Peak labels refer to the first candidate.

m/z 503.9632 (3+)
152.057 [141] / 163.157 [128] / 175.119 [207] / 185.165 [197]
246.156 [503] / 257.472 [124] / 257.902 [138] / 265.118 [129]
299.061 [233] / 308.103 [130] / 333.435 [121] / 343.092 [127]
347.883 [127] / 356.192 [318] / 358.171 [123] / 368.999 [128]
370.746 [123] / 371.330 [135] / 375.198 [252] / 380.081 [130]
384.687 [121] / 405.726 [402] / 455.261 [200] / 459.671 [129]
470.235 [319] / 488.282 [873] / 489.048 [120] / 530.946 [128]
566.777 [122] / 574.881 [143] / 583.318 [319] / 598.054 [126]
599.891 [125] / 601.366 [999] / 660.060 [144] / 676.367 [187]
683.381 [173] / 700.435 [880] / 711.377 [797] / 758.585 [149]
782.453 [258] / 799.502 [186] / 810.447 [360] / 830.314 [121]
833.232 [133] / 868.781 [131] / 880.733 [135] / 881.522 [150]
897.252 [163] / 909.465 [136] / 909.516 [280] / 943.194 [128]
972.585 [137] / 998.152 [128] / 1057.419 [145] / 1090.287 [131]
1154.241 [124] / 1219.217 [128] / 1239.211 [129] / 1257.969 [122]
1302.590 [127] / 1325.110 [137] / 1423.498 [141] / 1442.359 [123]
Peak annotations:
mz,ion
175.119,y1
246.156,y2
375.198,y3
488.282,y4
601.366,y5
700.435,y6
799.502,y7
470.235,b4
583.318,b5
711.377,b6
356.192,b6²⁺
810.447,b7
405.726,b7²⁺
909.516,b8
455.261,b8²⁺
358.171,y3-NH3
683.381,a6
782.453,a7
881.522,a8
Putative IDs:
  SRPELQVVLLEAR - 0.99
PTMs: none; Molecular formula: C66H116N20O20; Error: +0.2 ppm; Share of listed intensity explained: 55%; Bonds covered: 9 of 12; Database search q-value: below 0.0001; Protein match: FAD dependent oxidoreductase domain-containing protein (CHLRE_06g310950v5, A0A2K3DRP2); Position in protein: 88-100; Protein's organism: Chlamydomonas reinhardtii

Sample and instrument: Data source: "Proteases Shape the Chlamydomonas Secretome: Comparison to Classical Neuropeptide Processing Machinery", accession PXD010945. The sample under study is from Chlamydomonas reinhardtii. Sample details: material: soluble secretome of mating gametes; extract: SDS-PAGE gel slice, tryptic digest. The peptides result from digestion with trypsin. Mass spectrometer: Orbitrap Fusion.